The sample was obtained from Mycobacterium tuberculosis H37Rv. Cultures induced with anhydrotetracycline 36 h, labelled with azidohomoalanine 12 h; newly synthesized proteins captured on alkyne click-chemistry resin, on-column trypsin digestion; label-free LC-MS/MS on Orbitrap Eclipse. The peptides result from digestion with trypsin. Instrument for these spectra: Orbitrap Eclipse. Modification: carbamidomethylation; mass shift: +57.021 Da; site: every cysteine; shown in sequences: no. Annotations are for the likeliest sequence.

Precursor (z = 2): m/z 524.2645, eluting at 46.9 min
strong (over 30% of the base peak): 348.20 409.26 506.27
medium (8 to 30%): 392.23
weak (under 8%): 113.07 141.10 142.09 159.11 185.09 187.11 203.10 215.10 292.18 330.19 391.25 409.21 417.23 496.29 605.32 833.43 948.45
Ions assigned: y8 at 948.45; y7 at 833.43; y5 at 605.32; b2 at 215.10; a2 at 187.11
What it could be:
1. VDEVTDLEK [high]
Modifications: none | Error: +1.2 ppm | Share of listed intensity explained: 3% | Bonds covered: 3 of 8 | From protein: Uncharacterized protein Rv2305 (Rv2305, P9WLD1) | Taxon: Mycobacterium tuberculosis | Observed mass: 1046.514 Da | Residues whose order the peaks leave open: E3-V4, T5-K9